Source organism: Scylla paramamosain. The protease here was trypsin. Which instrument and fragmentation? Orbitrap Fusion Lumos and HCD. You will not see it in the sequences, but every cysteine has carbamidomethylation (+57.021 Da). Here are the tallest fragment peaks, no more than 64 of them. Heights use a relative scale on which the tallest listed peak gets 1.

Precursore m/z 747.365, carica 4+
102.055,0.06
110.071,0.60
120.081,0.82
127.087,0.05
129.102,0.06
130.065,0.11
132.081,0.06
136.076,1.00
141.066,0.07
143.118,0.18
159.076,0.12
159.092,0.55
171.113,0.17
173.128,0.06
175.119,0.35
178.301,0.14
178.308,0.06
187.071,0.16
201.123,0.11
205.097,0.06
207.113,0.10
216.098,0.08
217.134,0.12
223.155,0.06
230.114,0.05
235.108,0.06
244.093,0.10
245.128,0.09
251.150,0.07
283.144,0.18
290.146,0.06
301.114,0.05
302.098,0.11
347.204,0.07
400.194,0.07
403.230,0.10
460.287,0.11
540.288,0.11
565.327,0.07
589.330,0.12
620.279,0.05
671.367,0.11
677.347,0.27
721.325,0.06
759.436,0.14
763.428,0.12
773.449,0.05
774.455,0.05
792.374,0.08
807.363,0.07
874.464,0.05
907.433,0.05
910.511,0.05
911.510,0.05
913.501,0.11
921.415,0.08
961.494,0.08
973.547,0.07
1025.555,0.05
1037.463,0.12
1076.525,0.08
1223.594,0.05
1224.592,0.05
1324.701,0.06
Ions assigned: 102.06 -> imm. E, 120.08 -> imm. F, 136.08 -> imm. Y, 175.12 -> y1, 301.11 -> int. NEG, 347.20 -> y3, 400.19 -> b3, 460.29 -> y4, 589.33 -> y5, 620.28 -> b5, 721.33 -> b6, 759.44 -> y7, 874.46 -> y8, 961.49 -> y9, 1037.46 -> b9, 1076.53 -> y10, 1223.59 -> y11, 1224.59 -> y11+i
Sequences that fit:
* RQDYGTTSQINEGLTVFDSDGLELATR (firm)
Molecular formula: C126H200N36O48
Intensity explained: 39%
Bonds covered: 13 of 26
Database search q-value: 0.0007
Source protein: Uncharacterized protein (D2DT20)
Protein positions: 23-49
Species: Scylla paramamosain
Observed mass: 2985.431 Da
Apparently also in the isolation window: VAYFGEDIGM[Oxidation]NTHHVTWHLEFPFWWDDAHEDHHIDR/6 at m/z 746.83, with 171.11 -> b2, 290.15 -> y2, 403.23 -> y3, 540.29 -> y4, 677.35 -> y5, 792.37 -> y6, 921.42 -> y7